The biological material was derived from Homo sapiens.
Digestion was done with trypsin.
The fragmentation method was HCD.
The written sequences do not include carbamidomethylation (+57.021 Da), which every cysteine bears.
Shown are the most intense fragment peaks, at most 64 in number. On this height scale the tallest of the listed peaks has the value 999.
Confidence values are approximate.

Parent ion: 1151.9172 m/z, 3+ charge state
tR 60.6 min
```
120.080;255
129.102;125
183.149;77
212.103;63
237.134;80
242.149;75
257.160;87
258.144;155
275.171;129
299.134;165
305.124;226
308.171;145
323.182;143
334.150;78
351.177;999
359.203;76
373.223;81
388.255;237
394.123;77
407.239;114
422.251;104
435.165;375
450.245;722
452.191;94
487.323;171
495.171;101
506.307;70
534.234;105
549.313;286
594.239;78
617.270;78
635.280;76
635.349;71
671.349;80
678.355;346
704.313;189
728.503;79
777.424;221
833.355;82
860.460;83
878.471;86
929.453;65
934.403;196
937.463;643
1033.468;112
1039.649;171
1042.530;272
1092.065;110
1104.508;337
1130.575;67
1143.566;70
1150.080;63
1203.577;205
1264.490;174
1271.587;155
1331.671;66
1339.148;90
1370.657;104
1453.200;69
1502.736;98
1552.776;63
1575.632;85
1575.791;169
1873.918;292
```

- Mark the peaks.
  y3 = 359.203 | y6 = 704.313 | y7 = 833.355 | y8 = 934.403 | y9 = 1033.468 | y10 = 1104.508 | y11 = 1203.577 | y12 = 1331.671 | y14 = 1575.791 | y17 = 1873.918 | y17++ = 937.463 | y19++ = 1042.530 | y20++ = 1092.065 | y24++ = 1339.148 | y26++ = 1453.200 | y27++ = 1502.736 | b3 = 351.177 | b4 = 450.245 | b5 = 549.313 | b6 = 678.355 | b7 = 777.424 | b8 = 878.471 | b11 = 1271.587 | b12 = 1370.657 | b8-H2O = 860.460 | a3 = 323.182 | a4 = 422.251 | PN internal = 212.103 | HV internal = 237.134 | PNS internal = 299.134 | PFK internal = 373.223 | YDD internal = 394.123 | TYDD internal = 495.171 | PNSPFK internal = 671.349 | imm F = 120.080

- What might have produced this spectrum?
  1) [Carbamyl]-GLHVVEVTYDDVPIPNSPFKVAVTEGCQPSR [confident]

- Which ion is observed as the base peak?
  The peak at m/z 351.177 comes from b3, that is, the first 3 residues (GLH), charge 1+.